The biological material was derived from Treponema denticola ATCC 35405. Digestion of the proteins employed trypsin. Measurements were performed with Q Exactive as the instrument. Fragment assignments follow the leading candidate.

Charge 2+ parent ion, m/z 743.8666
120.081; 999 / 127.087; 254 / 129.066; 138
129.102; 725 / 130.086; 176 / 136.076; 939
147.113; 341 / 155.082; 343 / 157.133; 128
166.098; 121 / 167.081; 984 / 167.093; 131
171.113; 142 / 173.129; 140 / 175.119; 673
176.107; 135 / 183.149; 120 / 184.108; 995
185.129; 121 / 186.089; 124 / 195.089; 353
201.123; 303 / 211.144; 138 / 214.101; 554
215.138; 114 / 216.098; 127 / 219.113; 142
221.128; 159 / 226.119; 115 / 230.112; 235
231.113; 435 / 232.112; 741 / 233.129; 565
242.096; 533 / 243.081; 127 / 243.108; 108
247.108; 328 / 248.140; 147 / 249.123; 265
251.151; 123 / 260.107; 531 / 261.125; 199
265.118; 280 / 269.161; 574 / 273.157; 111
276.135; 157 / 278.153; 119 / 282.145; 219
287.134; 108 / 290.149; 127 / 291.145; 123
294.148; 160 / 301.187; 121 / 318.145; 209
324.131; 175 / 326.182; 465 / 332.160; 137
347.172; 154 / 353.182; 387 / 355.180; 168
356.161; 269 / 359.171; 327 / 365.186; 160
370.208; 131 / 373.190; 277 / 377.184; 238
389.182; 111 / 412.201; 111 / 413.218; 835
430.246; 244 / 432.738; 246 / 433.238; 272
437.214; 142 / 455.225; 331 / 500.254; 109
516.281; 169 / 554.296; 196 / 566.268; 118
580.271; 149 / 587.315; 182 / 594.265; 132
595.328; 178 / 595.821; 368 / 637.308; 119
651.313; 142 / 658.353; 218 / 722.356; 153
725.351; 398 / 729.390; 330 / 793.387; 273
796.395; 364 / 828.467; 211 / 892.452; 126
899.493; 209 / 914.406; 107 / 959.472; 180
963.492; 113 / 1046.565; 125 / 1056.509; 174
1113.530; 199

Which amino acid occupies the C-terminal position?
Lysine, written K.

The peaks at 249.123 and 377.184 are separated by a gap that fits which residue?
A residue mass of 128.059, that of glutamine (Q), matches the observed gap of 128.061.

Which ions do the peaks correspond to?
147.113 y1 | 294.148 y2 | 365.186 y3 | 580.271 y5 | 651.313 y6 | 722.356 y7 | 793.387 y8 | 892.452 y9 | 963.492 y10 | 249.123 b2 | 377.184 b3 | 129.102 y1-H2O | 130.086 y1-NH3 | 276.135 y2-H2O | 301.187 y3-CH4SO | 347.172 y3-H2O | 516.281 y5-CH4SO | 587.315 y6-CH4SO | 658.353 y7-CH4SO | 729.390 y8-CH4SO | 899.493 y10-CH4SO | 1046.565 y11-CH4SO | 231.113 b2-H2O | 359.171 b3-H2O | 221.128 a2 | 120.081 imm(F)

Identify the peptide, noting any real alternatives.
FTQFAVAAASQAM[+15.9949]K
Certainty: probable